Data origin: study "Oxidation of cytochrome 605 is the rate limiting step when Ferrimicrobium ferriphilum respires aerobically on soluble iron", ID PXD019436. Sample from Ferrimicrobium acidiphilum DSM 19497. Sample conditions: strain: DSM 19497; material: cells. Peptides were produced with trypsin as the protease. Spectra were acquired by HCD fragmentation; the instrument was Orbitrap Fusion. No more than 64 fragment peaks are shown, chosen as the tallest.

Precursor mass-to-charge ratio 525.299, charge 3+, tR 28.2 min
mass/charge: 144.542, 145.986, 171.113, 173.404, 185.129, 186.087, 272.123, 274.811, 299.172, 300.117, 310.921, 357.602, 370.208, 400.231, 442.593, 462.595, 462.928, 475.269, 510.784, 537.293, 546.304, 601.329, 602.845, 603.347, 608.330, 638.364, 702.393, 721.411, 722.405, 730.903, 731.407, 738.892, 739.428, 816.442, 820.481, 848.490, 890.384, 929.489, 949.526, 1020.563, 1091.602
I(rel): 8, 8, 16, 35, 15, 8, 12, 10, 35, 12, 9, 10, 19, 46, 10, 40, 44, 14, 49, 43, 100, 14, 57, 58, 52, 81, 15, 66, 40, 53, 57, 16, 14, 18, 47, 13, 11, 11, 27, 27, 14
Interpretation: LGQALAAEVIAHPGAR
Reliability: secure, 99%
Bond coverage: 12 of 15
Protein match: Putative sugar kinase YdjH (ydjH, A0A0D8FYT1)
Species: Ferrimicrobium acidiphilum
Precursor neutral mass: 1572.875 Da
Order not shown by the fragments: P13-R16
Explained peaks: 171.11 b2, 185.13 int AL, 186.09 int GQ, 272.12 int AAE, 299.17 b3, 370.21 b4, 400.23 y4, 475.27 y9^2, 510.78 y10^2, 537.29 y5, 546.30 y11^2, 602.85 y12^2, 603.35 y12^2 iso1, 608.33 y6, 638.36 y13^2, 702.39 y14^2, 721.41 y7, 730.90 y15^2, 731.41 y15^2 iso1, 820.48 y8, 949.53 y9, 1020.56 y10, 1091.60 y11